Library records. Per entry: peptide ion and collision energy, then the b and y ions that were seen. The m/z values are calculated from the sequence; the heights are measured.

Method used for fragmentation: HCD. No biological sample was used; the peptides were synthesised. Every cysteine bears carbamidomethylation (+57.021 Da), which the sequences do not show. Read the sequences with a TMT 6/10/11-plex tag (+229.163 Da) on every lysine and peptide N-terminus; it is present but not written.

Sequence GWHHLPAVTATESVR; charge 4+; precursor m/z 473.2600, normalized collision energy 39
175.119 / 40 = y1 | 274.187 / 6 = y2 | 287.192 / 13 = b1 |
287.496 / 1 = b5^3+ | 296.158 / 2 = y5^2+ | 305.669 / 3 = b3^2+ |
361.219 / 49 = y3 | 374.198 / 100 = b4^2+ | 430.740 / 79 = b5^2+ |
431.735 / 7 = y8^2+ | 479.266 / 15 = b6^2+ | 490.262 / 35 = y4 |
514.785 / 41 = b7^2+ | 564.319 / 6 = b8^2+ | 591.310 / 40 = y5 |
610.330 / 68 = b3 | 662.347 / 18 = y6 | 747.389 / 24 = b4 |
763.394 / 7 = y7 | 860.473 / 20 = b5 | 862.463 / 3 = y8

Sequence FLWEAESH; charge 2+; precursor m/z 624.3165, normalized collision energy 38
156.077 / 100 = y1 | 243.109 / 48 = y2 | 372.151 / 5 = y3 |
377.239 / 23 = b1 | 443.188 / 6 = y4 | 490.323 / 33 = b2 |
572.231 / 2 = y5 | 676.402 / 22 = b3 | 758.310 / 1 = y6 |
805.445 / 34 = b4 | 876.482 / 21 = b5 | 1005.524 / 18 = b6 |
1092.556 / 5 = b7

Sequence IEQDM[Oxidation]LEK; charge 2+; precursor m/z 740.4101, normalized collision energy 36
343.254 / 54 = b1 | 376.276 / 62 = y1 | 472.297 / 52 = b2 |
505.318 / 27 = y2 | 600.355 / 23 = b3 | 618.402 / 23 = y3 |
715.382 / 100 = b4 | 765.438 / 15 = y4 | 862.418 / 7 = b5 |
880.465 / 5 = y5 | 975.502 / 5 = b6 | 1008.523 / 6 = y6 |
1104.544 / 9 = b7 | 1137.566 / 13 = y7

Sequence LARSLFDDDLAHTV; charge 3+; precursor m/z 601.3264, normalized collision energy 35
110.071 / 72 = H immonium | 118.086 / 1 = y1 | 219.134 / 11 = y2 |
285.700 / 2 = b3^2+ | 343.254 / 2 = b1 | 356.193 / 6 = y3 |
414.291 / 1 = b2 | 516.806 / 21 = b7^2+ | 574.319 / 17 = b8^2+ |
631.833 / 100 = b9^2+ | 688.375 / 55 = b10^2+ | 723.893 / 90 = b11^2+ |
792.423 / 2 = b12^2+ | 1262.658 / 3 = b9 | 1375.742 / 1 = b10 |
1446.779 / 2 = b11

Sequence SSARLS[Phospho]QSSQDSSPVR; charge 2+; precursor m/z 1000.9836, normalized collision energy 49
175.119 / 100 = y1 | 274.187 / 4 = y2 | 317.202 / 31 = b1 |
371.240 / 25 = y3 | 404.234 / 29 = b2 | 458.272 / 12 = y4 |
475.271 / 23 = b3 | 545.304 / 80 = y5 | 631.372 / 16 = b4 |
660.331 / 3 = y6 | 788.390 / 2 = y7 | 875.422 / 3 = y8 |
962.454 / 2 = y9 | 1090.512 / 1 = y10 | 1341.636 / 2 = b10